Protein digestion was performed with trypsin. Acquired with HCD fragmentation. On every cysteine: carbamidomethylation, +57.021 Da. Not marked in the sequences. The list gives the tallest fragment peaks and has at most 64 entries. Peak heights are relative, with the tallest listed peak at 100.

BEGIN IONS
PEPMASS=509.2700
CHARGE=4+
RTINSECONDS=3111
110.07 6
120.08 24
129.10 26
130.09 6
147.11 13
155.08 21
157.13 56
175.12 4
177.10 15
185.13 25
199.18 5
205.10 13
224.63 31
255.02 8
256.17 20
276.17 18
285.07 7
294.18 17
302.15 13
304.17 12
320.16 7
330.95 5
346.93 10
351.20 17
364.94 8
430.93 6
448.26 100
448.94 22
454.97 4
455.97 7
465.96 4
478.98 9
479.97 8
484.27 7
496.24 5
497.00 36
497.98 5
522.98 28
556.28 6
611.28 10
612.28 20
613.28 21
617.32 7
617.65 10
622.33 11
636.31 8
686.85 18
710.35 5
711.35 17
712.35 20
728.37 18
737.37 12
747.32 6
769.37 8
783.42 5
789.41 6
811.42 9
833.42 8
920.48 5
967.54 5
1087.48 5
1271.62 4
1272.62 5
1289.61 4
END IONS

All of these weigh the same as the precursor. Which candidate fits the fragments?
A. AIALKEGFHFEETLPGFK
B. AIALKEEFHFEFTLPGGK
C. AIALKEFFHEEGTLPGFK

The answer is A. b and y ions matched: 16 for A, 6 for B and 12 for C.

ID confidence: 0.90
Peak identities: 110.07 is immonium H | 120.08 is immonium F | 129.10 is y1-H2O | 130.09 is y1-NH3 | 147.11 is y1 | 155.08 is int PG | 157.13 is a2 | 177.10 is int GF-CO | 185.13 is b2 | 205.10 is int GF | 224.63 is y4^2+ | 256.17 is b3 | 294.18 is y2 | 302.15 is int PGF | 351.20 is y3 | 448.26 is y4 | 484.27 is b9^2+ | 617.32 is y16^3+ | 617.65 is y16^3+ M+1 | 622.33 is b11^2+ | 686.85 is b12^2+ | 728.37 is b13-H2O^2+ | 737.37 is b13^2+ | 769.37 is y13^2+ | 833.42 is y14^2+ | 920.48 is y8 | 967.54 is b9